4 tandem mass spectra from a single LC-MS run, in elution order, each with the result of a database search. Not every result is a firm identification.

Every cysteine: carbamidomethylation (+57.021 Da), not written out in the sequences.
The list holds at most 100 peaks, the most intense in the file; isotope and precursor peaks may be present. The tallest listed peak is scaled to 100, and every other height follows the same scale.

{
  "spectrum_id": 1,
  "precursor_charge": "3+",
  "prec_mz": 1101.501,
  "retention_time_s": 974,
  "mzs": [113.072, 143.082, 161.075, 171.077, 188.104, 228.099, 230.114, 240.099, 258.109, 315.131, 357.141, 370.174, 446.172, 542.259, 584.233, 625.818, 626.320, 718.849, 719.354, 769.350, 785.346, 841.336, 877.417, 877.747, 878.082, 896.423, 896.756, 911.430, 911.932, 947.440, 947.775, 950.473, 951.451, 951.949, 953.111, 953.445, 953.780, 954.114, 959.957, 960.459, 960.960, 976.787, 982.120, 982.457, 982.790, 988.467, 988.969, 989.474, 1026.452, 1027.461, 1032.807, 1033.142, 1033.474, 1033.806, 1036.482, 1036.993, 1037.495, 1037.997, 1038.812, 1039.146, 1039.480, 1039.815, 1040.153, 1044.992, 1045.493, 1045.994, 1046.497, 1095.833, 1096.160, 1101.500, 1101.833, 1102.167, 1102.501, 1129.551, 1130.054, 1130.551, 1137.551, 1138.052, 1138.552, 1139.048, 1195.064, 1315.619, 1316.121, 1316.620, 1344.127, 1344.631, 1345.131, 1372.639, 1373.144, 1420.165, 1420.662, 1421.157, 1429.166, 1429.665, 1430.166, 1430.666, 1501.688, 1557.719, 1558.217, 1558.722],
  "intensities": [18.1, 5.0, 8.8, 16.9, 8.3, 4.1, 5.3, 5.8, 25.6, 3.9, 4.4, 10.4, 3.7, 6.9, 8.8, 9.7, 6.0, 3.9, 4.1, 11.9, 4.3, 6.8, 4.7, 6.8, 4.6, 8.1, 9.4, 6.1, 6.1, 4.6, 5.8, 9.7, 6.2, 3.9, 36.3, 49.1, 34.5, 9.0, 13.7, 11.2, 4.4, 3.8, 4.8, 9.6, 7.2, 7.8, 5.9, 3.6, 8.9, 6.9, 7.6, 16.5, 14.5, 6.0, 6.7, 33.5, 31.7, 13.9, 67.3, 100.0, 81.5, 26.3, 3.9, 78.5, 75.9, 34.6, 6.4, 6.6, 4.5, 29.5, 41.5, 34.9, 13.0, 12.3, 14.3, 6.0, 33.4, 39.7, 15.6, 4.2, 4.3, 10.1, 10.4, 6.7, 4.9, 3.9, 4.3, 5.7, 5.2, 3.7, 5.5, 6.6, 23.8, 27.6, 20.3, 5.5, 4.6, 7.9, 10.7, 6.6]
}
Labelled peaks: 950.473 = y10, 625.818 = y13^2+ +SGR, 718.849 = y15^2+ +GE, 911.430 = y19^2+, 959.957 = y20^2+ +P, 988.467 = y21^2+ +G, 1044.992 = y22^2+ +P[Oxidation], 1137.551 = y24^2+ +GK, 1195.064 = y25^2+ +D, 1315.619 = y28^2+ +PGS, 1344.127 = y29^2+ +G, 1372.639 = y30^2+ +G, 1429.166 = y31^2+ +P[Oxidation], 1557.719 = y34^2+ +P[Oxidation]GS, 1038.812 = y34^3+, 446.172 = b5, 951.451 = y20-NH3^2+, 1036.482 = y22-NH3^2+, 1420.165 = y31-H2O^2+, 161.075 = a2, 1095.833 = precursor-NH3^3+, 1101.500 = precursor^3+, 143.082 = int P[Oxidation]G-CO, 171.077 = int P[Oxidation]G, 228.099 = int P[Oxidation]GG, 240.099 = int P[Oxidation]GS-H2O, 258.109 = int P[Oxidation]GS, 315.131 = int QGE, 357.141 = int PGSD, 542.259 = int PGSDGK, 626.320 = y13^2+ M+1, 719.354 = y15^2+ M+1, 911.932 = y19^2+ M+1, 951.949 = y20-NH3^2+ M+1, 960.459 = y20^2+ M+1, 960.960 = y20^2+ M+2, 988.969 = y21^2+ M+1, 989.474 = y21^2+ M+2, 1039.146 = y34^3+ M+1, 1039.480 = y34^3+ M+2, 1039.815 = y34^3+ M+3, 1045.493 = y22^2+ M+1, 1045.994 = y22^2+ M+2, 1046.497 = y22^2+ M+3, 1096.160 = precursor-NH3^3+ M+1, 1101.833 = precursor^3+ M+1, 1102.167 = precursor^3+ M+2, 1102.501 = precursor^3+ M+3, 1138.052 = y24^2+ M+1, 1138.552 = y24^2+ M+2, 1139.048 = y24^2+ M+3, 1316.121 = y28^2+ M+1, 1316.620 = y28^2+ M+2, 1344.631 = y29^2+ M+1, 1345.131 = y29^2+ M+2, 1373.144 = y30^2+ M+1, 1420.662 = y31-H2O^2+ M+1, 1421.157 = y31-H2O^2+ M+2, 1429.665 = y31^2+ M+1, 1430.166 = y31^2+ M+2, 1430.666 = y31^2+ M+3, 1558.217 = y34^2+ M+1, 1558.722 = y34^2+ M+2
Shortlist:
- GMP[Oxidation]GSP[Oxidation]GGPGSDGKP[Oxidation]GPP[Oxidation]GSQGESGRP[Oxidation]GPP[Oxidation]GPSGPR - 0.65
- something else - 0.35

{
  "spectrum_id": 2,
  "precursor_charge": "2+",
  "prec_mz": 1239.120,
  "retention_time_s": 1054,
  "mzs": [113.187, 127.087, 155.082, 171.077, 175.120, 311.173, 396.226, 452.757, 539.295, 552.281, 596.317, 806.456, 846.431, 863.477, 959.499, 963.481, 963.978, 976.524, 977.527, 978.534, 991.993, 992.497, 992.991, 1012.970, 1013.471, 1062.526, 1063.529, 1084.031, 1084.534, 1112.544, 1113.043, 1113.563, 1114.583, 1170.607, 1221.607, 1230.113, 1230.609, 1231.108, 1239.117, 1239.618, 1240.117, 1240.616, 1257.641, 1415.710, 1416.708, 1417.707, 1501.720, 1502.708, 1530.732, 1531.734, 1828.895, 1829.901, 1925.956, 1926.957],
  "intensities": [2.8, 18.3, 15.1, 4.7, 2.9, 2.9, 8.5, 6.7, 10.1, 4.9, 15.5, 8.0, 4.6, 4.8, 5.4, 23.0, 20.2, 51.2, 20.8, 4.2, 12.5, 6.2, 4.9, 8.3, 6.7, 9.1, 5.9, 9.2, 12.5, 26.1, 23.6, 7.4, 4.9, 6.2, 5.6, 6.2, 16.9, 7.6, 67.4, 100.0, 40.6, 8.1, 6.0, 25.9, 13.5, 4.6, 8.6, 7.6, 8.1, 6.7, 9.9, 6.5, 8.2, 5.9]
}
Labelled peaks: 175.120 = y1 +R, 539.295 = y5, 596.317 = y6 +G, 806.456 = y8 +PI, 863.477 = y9 +G, 976.524 = y10 +P[Oxidation], 1170.607 = y12 +GH, 1257.641 = y13 +S, 1415.710 = y15 +GT, 1530.732 = y16 +D, 1828.895 = y19 +P[Oxidation]GK, 1925.956 = y20 +P, 963.481 = y20^2+, 991.993 = y21^2+ +G, 1084.031 = y23^2+ +PS, 1112.544 = y24^2+ +G, 155.082 = b2 +GP, 311.173 = b4 +VG, 552.281 = b7 +PSG, 1062.526 = b12, 1501.720 = b17, 959.499 = y10-NH3, 127.087 = a2, 1230.113 = precursor-H2O^2+, 1230.609 = precursor-NH3^2+, 1239.117 = precursor^2+, 171.077 = int P[Oxidation]G, 396.226 = int PP[Oxidation]GK, 963.978 = y20^2+ M+1, 977.527 = y10 M+1, 978.534 = y10 M+2, 992.497 = y21^2+ M+1, 992.991 = y21^2+ M+2, 1063.529 = b12 M+1, 1084.534 = y23^2+ M+1, 1113.043 = y24^2+ M+1, 1231.108 = precursor-NH3^2+ M+1, 1239.618 = precursor^2+ M+1, 1240.117 = precursor^2+ M+2, 1240.616 = precursor^2+ M+3, 1416.708 = y15 M+1, 1417.707 = y15 M+2, 1531.734 = y16 M+1, 1829.901 = y19 M+1, 1926.957 = y20 M+1
Shortlist:
- GPVGPSGPP[Oxidation]GKDGTSGHP[Oxidation]GPIGPP[Oxidation]GPR - 0.65
- something else - 0.35

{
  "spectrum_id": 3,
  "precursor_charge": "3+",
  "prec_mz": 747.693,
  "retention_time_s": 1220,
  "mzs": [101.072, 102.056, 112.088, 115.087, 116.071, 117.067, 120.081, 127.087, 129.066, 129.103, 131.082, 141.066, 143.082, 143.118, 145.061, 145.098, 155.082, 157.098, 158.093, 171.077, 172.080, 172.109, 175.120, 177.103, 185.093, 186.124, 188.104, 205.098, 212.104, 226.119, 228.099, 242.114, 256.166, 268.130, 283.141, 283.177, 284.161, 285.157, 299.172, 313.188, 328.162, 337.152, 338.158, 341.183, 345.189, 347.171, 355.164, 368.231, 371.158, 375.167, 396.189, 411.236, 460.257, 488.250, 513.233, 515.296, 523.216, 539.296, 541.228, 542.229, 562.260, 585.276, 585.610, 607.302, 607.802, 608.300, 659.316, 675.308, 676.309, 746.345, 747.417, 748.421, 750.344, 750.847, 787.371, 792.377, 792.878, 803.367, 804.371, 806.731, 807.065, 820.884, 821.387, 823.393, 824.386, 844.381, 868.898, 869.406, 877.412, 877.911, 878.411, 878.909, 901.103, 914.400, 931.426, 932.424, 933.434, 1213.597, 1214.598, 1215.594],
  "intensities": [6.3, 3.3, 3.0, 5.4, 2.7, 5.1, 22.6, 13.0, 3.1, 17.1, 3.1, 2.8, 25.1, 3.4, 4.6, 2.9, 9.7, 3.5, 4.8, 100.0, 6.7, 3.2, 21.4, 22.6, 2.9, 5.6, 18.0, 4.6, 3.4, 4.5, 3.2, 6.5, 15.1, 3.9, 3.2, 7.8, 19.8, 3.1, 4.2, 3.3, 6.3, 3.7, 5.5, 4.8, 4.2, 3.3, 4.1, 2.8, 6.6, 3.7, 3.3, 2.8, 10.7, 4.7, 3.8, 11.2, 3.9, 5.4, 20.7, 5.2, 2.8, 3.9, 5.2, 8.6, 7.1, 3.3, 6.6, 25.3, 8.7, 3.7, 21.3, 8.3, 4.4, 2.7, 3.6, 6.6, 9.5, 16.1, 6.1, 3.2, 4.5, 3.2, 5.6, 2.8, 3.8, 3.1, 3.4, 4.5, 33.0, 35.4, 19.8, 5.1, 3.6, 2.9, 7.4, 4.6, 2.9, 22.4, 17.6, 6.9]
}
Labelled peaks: 175.120 = y1 +R, 347.171 = y3 +GD, 562.260 = y6 +GAS, 675.308 = y7 +P[Oxidation], 338.158 = y7^2+, 803.367 = y9 +GA, 931.426 = y10 +Q, 1213.597 = y13 +PGK, 607.302 = y13^2+, 792.377 = y17^2+, 820.884 = y18^2+ +G, 877.412 = y19^2+ +P[Oxidation], 205.098 = b2 +GF, 375.167 = b4 +P[Oxidation]G, 488.250 = b5 +L, 158.093 = y1-NH3, 914.400 = y10-NH3, 868.898 = y19-NH3^2+, 177.103 = a2, 460.257 = a5, 242.114 = int GPS, 268.130 = int P[Oxidation]GP, 283.177 = int PGK, 284.161 = int P[Oxidation]GL, 341.183 = int GLP[Oxidation]G, 355.164 = int P[Oxidation]GPS, 371.158 = int PSGE, 411.236 = int PGKQ, 539.296 = int PGKQGA, 541.228 = int P[Oxidation]GPSGE, 101.072 = immonium Q, 102.056 = immonium E, 112.088 = immonium R-NH3, 120.081 = immonium F, 542.229 = int P[Oxidation]GPSGE M+1, 607.802 = y13^2+ M+1, 608.300 = y13^2+ M+2, 676.309 = y7 M+1, 792.878 = y17^2+ M+1, 804.371 = y9 M+1, 821.387 = y18^2+ M+1, 869.406 = y19-NH3^2+ M+1, 877.911 = y19^2+ M+1, 878.411 = y19^2+ M+2, 878.909 = y19^2+ M+3, 932.424 = y10 M+1, 933.434 = y10 M+2, 1214.598 = y13 M+1, 1215.594 = y13 M+2
Shortlist:
- GFP[Oxidation]GLP[Oxidation]GPSGEPGKQGAP[Oxidation]GASGDR - 0.75
- something else - 0.25

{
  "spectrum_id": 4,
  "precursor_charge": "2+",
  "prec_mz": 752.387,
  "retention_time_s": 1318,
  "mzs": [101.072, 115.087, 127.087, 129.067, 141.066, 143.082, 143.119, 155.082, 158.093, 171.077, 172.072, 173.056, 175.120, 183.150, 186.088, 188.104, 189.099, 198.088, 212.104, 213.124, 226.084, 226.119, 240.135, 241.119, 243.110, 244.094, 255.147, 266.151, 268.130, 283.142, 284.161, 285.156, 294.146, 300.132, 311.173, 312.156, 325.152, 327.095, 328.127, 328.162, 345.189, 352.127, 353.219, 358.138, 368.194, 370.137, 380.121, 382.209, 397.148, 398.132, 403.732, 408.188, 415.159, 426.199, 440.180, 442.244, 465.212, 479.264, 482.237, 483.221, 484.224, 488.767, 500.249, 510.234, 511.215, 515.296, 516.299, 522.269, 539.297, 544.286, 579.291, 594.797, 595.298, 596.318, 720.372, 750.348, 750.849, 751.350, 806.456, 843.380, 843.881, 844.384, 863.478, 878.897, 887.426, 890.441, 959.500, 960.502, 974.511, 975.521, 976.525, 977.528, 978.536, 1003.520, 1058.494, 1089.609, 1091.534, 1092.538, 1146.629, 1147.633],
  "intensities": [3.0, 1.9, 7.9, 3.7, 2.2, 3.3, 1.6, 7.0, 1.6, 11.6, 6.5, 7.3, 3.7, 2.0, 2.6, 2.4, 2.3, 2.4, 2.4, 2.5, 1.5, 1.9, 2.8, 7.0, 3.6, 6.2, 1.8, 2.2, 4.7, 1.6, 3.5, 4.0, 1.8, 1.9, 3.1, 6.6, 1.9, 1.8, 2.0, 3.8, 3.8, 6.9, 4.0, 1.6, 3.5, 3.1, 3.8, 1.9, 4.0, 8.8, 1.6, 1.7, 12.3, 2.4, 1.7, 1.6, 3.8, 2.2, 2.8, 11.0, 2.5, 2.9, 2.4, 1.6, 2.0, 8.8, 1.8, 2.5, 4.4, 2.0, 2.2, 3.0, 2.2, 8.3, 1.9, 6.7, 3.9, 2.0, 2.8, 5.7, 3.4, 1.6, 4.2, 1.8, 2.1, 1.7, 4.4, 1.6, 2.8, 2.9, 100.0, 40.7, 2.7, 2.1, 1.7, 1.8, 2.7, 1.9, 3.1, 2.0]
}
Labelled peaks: 175.120 = y1 +R, 442.244 = y4 +P[Oxidation]GP, 539.297 = y5 +P, 596.318 = y6 +G, 806.456 = y8 +PI, 403.732 = y8^2+, 863.478 = y9 +G, 976.525 = y10 +P[Oxidation], 488.767 = y10^2+, 1089.609 = y11 +I, 1146.629 = y12 +G, 173.056 = b2 +DG, 244.094 = b3 +A, 358.138 = b4 +N, 415.159 = b5 +G, 158.093 = y1-NH3, 255.147 = y2-NH3, 522.269 = y5-NH3, 579.291 = y6-NH3, 959.500 = y10-NH3, 226.084 = b3-H2O, 397.148 = b5-H2O, 398.132 = b5-NH3, 510.234 = b6-H2O, 511.215 = b6-NH3, 890.441 = b10-H2O, 101.072 = int GA-CO, 127.087 = int GP-CO, 129.067 = int GA, 143.082 = int P[Oxidation]G-CO, 155.082 = int GP, 171.077 = int P[Oxidation]G, 172.072 = int NG, 186.088 = int AN, 243.110 = int GAN, 268.130 = int P[Oxidation]GP, 284.161 = int GIP[Oxidation], 285.156 = int NGI, 300.132 = int GANG, 325.152 = int GPP[Oxidation]G, 960.502 = y10-NH3 M+1, 977.528 = y10 M+1, 978.536 = y10 M+2, 1147.633 = y12 M+1
Shortlist:
- DGANGIP[Oxidation]GPIGPP[Oxidation]GPR - 0.60
- DGANGIP[Oxidation]GPIGPPGP[Oxidation]R - 0.15
- something else - 0.25
The peaks do not settle the modification site.

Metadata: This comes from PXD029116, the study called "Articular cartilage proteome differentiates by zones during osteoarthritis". Origin (species): Homo sapiens. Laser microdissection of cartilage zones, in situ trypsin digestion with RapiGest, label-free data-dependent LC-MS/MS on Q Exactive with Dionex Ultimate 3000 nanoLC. Conditions of this sample: material: articular cartilage; extract: superficial zone. Digestion was done with trypsin. The data come from Q Exactive.